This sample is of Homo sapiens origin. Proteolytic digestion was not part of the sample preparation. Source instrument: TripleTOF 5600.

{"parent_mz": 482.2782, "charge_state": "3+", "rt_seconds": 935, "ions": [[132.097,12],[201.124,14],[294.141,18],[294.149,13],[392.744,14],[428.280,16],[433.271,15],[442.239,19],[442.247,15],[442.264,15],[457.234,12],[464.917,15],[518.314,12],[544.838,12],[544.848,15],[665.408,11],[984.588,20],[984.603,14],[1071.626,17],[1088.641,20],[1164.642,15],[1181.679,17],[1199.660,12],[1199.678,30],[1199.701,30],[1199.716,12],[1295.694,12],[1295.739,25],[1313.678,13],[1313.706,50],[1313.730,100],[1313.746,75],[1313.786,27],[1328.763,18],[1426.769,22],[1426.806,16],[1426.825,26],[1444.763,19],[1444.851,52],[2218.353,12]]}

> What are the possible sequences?
- GRLDKLTVTSQNL: firm

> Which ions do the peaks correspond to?
* 1313.706 = b12
* 1199.678 = b11
* 984.588 = b9
* 442.239 = b4
* 1071.626 = b10
* 1181.679 = b11-H2O
* 442.264 = b8++
* 433.271 = b8-H2O++
* 392.744 = b7++
* 132.097 = y1
* 1295.694 = b12-H2O
* 665.408 = b6-H2O

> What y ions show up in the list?
y1.